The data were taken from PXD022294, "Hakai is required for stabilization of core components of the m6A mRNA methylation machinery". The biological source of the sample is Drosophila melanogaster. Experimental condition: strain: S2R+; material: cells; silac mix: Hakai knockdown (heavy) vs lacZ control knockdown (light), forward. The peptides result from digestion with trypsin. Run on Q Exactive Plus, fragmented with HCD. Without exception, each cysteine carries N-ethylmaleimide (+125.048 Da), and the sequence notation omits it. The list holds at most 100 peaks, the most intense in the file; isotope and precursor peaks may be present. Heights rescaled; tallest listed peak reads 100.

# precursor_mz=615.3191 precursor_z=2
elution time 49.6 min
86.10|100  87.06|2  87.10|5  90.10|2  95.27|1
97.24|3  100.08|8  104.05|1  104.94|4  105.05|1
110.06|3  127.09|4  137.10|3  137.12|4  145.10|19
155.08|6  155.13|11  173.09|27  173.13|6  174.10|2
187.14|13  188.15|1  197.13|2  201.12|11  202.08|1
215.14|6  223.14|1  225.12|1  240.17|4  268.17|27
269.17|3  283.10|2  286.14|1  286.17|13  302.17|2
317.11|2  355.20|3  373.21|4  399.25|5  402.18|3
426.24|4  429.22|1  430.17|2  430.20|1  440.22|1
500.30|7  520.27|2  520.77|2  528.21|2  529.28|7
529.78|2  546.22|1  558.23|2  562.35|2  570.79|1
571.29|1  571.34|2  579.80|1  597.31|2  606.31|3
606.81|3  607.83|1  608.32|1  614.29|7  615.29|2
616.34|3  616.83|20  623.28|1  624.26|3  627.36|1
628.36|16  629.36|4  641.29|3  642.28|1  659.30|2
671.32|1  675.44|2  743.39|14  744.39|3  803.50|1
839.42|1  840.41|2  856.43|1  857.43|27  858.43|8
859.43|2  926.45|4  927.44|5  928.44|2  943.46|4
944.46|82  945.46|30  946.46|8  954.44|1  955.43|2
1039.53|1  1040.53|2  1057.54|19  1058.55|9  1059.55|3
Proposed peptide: ATISNDGATIMK[Label:13C(6)15N(2)] - firm, 99%
Chemical formula: C44[13C]6H88N12[15N]2O19S; Error: +1.9 ppm; Intensity explained: 83%; Cleavages seen: 10 of 11; Protein's organism: Drosophila melanogaster; Stretches of unproven order: I3-S4
Fragment assignments:
ion	m/z
y1 +K[Label:13C(6)15N(2)]	155.13
y2 +M	286.17
y3 +I	399.25
y4 +T	500.30
y5 +A	571.34
y6 +G	628.36
y7 +D	743.39
y8 +N	857.43
y8 2+	429.22
y10 +IS	1057.54
y10 2+	529.28
y11 2+ +T	579.80
b2 +AT	173.09
b4 +IS	373.21
b7 +NDG	659.30
b10 +ATI	944.46
y1-H2O	137.12
y8-H2O	839.42
y8-NH3	840.41
y10-H2O	1039.53
y10-H2O 2+	520.27
y11-H2O 2+	570.79
y11-NH3 2+	571.29
b2-H2O	155.08
b3-H2O	268.17
b4-H2O	355.20
b7-H2O	641.29
b10-H2O	926.45
b10-NH3	927.44
a2	145.10
prec-H2O 2+	606.31
internal IS-CO	173.13
internal TI-CO	187.14
internal TI-H2O	197.13
internal IS	201.12
internal SN	202.08
internal TI	215.14
internal TIS	302.17
internal SND	317.11
internal ISND	430.20
immonium L/I	86.10
immonium N	87.06
immonium M	104.05
immonium L/I isotope	87.10
b2 isotope	174.10
internal TI-CO isotope	188.15
b3-H2O isotope	269.17
y10-H2O 2+ isotope	520.77
y10 2+ isotope	529.78
prec-H2O 2+ isotope	606.81
y6 isotope	629.36
y7 isotope	744.39
y8 isotope	858.43
b10-NH3 isotope	928.44
b10 isotope	945.46
b10 2nd isotope	946.46
y10-H2O isotope	1040.53
y10 isotope	1058.55
y10 2nd isotope	1059.55